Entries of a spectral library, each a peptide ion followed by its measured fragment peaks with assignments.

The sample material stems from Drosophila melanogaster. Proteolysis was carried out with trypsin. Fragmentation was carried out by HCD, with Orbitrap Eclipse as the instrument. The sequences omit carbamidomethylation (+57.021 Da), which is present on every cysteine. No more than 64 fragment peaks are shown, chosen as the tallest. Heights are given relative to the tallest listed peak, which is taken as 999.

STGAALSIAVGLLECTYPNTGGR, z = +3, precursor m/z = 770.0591
161.092, 27 <a_2>
171.076, 41 <b_2-H2O>
175.119, 37 <y_1>
181.616, 61
183.149, 27
185.091, 28
187.144, 27
189.086, 37 <b_2>
201.087, 27
201.123, 31 <int. LS>
215.139, 31 <int. LE-CO>
228.097, 60 <b_3-H2O>
243.133, 62 <int. LE>
246.108, 37 <b_3>
255.232, 227
262.085, 27 <int. CT>
270.181, 29 <int. VGL>
272.160, 42 <int. ALS>
289.162, 41 <y_3>
301.155, 80 <y_6++>
317.145, 29 <b_4>
341.218, 39 <int. IAVG>
352.161, 31
370.172, 53 <b_5-H2O>
382.688, 45 <y_7++>
388.183, 56 <b_5>
390.210, 39 <y_4>
413.239, 27 <int. GLLE>
465.245, 38
473.308, 28
483.254, 43 <b_6-H2O>
497.309, 49
499.249, 33
501.266, 67 <b_6>
504.251, 74 <y_5>
525.301, 63
552.276, 30
558.288, 30
570.288, 80 <b_7-H2O>
583.294, 27 <y_6-H2O>
584.279, 49 <y_6-NH3>
588.297, 28 <b_7>
601.304, 999 <y_6>
624.368, 43
683.372, 37 <b_8-H2O>
701.382, 29 <b_8>
736.397, 30
754.405, 43 <b_9-H2O>
764.367, 325 <y_7>
772.418, 43 <b_9>
865.414, 312 <y_8>
910.496, 87 <b_11-H2O>
916.425, 43
928.506, 124 <b_11>
1008.421, 27 <y_9-NH3>
1023.580, 59 <b_12-H2O>
1025.444, 373 <y_9>
1041.592, 51 <b_12>
1136.479, 45 <y_10-H2O>
1154.487, 331 <y_10>
1154.675, 31 <b_13>
1267.569, 117 <y_11>
1419.666, 26 <y_13-H2O>
1437.674, 91 <y_13>
Match confidence: secure

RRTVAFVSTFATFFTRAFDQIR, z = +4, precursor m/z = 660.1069
175.119, 403 <y_1>
201.123, 106 <int. TV>
233.132, 102
339.202, 116
352.221, 207
366.218, 247 <b_6++>
401.755, 350
415.753, 307 <b_7++>
416.260, 949 <y_3>
459.269, 180 <b_8++>
476.246, 115
495.796, 180
506.276, 346
509.793, 176 <b_9++>
546.817, 183
547.283, 247
567.335, 236 <b_5-NH3>
583.326, 295 <b_10++>
603.354, 102
618.845, 309 <b_11++>
639.350, 107
647.355, 131
649.099, 272
649.349, 499
649.600, 333
650.844, 128 <y_10++>
651.344, 200 <y_10++ isotope>
651.600, 114
655.604, 323 <prec-H2O++++>
655.854, 291 <prec-NH3++++>
656.104, 334 <prec-NH3++++ isotope>
669.370, 261 <b_12++>
672.392, 150
678.355, 144 <y_5>
701.367, 289 <y_11++>
706.429, 118
714.403, 344 <b_6-NH3>
729.403, 101
732.421, 115
736.884, 588 <y_12++>
741.387, 904 <b_19+++>
742.901, 184 <b_13++>
743.403, 190 <b_13++ isotope>
749.395, 296 <y_6>
773.449, 179
784.073, 239 <b_20+++>
784.407, 480 <b_20+++ isotope>
810.419, 452 <y_13++>
810.919, 534 <y_13++ isotope>
816.440, 118 <b_14++>
860.122, 286
860.941, 371 <y_14++>
888.466, 133 <y_7-NH3>
896.459, 127
904.458, 999 <y_15++>
914.492, 141
934.536, 157
943.553, 200
952.062, 188
953.991, 274 <y_16++>
989.512, 176 <y_8-NH3>
1011.542, 280
1091.619, 101
1113.079, 154
Match confidence: secure

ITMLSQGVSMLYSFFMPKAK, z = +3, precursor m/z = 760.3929
157.122, 235
171.138, 96
181.617, 138
187.144, 282 <a_2>
197.128, 261 <b_2-H2O>
199.180, 87
201.123, 78 <y_2-NH3>
205.101, 86 <int. TM-CO>
215.139, 294 <b_2>
216.098, 168 <int. SQ>
217.136, 129 <int. ML-CO>
218.150, 113 <y_2>
226.155, 174 <int. PK>
227.103, 106
227.200, 234
228.134, 93
233.095, 146 <int. TM>
245.131, 114 <int. ML>
270.109, 78
273.119, 130 <int. SQG>
284.124, 110
288.119, 77
299.062, 168
301.059, 114
328.169, 314 <b_3-H2O>
340.186, 156
344.193, 82
346.178, 111 <b_3>
372.188, 78 <int. SQGV>
389.240, 95
443.265, 82
443.297, 865 <y_4>
469.229, 120
574.338, 213 <y_5>
600.336, 77
615.334, 999
633.343, 97
690.899, 168
721.405, 212 <y_6>
728.417, 585
758.434, 91
772.431, 204
772.933, 212
807.950, 279
841.501, 430
868.473, 297 <y_7>
872.471, 198
910.956, 161 <y_16++>
913.989, 266
914.490, 356
922.995, 229
949.506, 172
954.585, 329
955.505, 458 <y_8>
958.511, 243
968.000, 77
1025.621, 288
1043.554, 148
1118.567, 500 <y_9>
1124.696, 103
1231.651, 327 <y_10>
1362.688, 147 <y_11>
1449.725, 551 <y_12>
1605.811, 218 <y_14>
Match confidence: secure